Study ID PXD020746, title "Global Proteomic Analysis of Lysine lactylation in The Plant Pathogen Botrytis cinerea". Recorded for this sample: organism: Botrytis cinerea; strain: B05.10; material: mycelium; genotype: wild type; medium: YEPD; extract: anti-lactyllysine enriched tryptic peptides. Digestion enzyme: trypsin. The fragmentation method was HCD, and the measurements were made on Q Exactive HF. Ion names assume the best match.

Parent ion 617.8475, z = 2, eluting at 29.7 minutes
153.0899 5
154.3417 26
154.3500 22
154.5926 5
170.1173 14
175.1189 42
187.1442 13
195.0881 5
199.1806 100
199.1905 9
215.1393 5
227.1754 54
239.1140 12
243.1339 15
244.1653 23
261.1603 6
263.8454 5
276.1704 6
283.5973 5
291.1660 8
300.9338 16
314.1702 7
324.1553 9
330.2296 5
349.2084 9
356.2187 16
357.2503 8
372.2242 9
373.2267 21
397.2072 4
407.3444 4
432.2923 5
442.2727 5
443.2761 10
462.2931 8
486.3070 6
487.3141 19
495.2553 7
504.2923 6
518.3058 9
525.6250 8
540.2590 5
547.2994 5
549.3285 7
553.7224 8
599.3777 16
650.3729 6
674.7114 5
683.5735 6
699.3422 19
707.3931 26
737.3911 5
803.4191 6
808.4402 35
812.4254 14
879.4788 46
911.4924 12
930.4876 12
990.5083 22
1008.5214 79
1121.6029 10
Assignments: y3 = 349.2084, y4 = 462.2931, y5 = 549.3285, y6 = 650.3729, y7 = 707.3931, y8 = 808.4402, y9 = 879.4788, y10 = 1008.5214, y11 = 1121.6029, b2 = 227.1754, b3 = 356.2187, y10-H2O = 990.5083, a2 = 199.1806, internal IT-CO = 187.1442, internal IT = 215.1393, internal LE = 243.1339, internal LEA = 314.1702
Candidate peptides:
* ILEATGTSITTK 99%
Modifications: none
Formula: C53H95N13O20
Precursor error: -1.0 ppm
Cleavages seen: 9 of 11
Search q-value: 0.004